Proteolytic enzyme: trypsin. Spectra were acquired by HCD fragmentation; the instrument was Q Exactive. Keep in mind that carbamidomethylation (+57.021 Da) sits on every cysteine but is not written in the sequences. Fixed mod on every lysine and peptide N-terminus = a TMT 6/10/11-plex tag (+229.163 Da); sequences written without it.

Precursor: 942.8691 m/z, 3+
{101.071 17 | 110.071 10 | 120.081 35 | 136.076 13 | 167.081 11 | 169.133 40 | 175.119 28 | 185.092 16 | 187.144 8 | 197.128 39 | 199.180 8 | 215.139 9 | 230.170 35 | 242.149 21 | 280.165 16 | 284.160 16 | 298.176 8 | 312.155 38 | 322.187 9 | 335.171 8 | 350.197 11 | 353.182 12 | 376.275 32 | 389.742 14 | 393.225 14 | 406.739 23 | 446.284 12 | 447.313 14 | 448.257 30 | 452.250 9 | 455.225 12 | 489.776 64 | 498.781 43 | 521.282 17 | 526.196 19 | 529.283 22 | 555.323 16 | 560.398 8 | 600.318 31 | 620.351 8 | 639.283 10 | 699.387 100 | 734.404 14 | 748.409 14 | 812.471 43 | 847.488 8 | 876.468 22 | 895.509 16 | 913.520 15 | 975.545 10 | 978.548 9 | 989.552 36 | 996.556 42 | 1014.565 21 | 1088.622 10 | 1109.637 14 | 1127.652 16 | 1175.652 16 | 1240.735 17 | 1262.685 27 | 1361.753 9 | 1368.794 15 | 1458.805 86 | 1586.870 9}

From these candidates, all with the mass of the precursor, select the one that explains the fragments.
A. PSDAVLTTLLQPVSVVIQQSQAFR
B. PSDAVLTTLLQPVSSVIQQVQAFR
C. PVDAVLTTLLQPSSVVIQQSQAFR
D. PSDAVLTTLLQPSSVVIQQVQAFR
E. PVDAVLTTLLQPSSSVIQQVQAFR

Result: B, PSDAVLTTLLQPVSSVIQQVQAFR. Matched b and y ions by option: 18 for A, 23 for B, 6 for C, 21 for D and 11 for E.

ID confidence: very high
Peak labels:
699.387 → b5
1458.805 → y13
812.471 → b6
996.556 → b8-H2O
169.133 → int(PV-CO)
197.128 → int(PV)
989.552 → y8
120.081 → Imm-F
230.170 → intact tag
600.318 → b4
175.119 → y1
1262.685 → y11
529.283 → b3
876.468 → y7
1014.565 → b8
242.149 → int(LQ)
101.071 → Imm-Q
1240.735 → b10
521.282 → y4
1175.652 → y10
284.160 → int(PVS)
1127.652 → b9
895.509 → b7-H2O
1368.794 → b11
913.520 → b7
1109.637 → b9-H2O
748.409 → y6
393.225 → y3
1088.622 → y9
322.187 → y2
1586.870 → y14
215.139 → int(LT)
1361.753 → y12
620.351 → y5
187.144 → int(LT-CO)